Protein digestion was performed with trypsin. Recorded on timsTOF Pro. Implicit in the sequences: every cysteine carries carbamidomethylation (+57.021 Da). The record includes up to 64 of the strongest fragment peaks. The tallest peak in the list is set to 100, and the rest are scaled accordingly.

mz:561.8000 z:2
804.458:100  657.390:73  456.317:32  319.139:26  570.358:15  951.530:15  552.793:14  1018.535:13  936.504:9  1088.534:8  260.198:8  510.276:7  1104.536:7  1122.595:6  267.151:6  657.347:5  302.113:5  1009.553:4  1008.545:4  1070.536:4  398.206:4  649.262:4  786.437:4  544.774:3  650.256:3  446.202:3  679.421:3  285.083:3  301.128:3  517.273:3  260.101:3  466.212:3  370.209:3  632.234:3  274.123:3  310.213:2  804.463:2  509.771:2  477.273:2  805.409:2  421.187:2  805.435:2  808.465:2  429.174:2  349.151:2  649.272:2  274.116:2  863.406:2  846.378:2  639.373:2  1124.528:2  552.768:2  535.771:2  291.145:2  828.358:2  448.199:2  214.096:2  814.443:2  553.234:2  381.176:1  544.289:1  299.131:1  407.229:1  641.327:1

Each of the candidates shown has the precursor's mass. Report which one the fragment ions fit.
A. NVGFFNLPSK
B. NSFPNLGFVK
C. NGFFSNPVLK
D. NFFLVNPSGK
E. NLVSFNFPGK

NGFFSNPVLK, choice C. b and y ion matches: 1 for A, 3 for B, 11 for C, 1 for D and 1 for E.

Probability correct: 99%
Assigned peaks:
  260.20 y2
  456.32 y4
  570.36 y5
  657.39 y6
  804.46 y7
  951.53 y8
  1008.55 y9
  319.14 b3
  466.21 b4
  553.23 b5
  863.41 b8
  639.37 y6-H2O
  786.44 y7-H2O
  301.13 b3-H2O
  302.11 b3-NH3
  448.20 b4-H2O
  649.27 b6-H2O
  650.26 b6-NH3
  846.38 b8-NH3
  291.15 a3
  552.79 p-H2O++
  1122.60 p
  310.21 internal PVL
  349.15 internal FSN
  446.20 internal FSNP
  1009.55 y9 isotope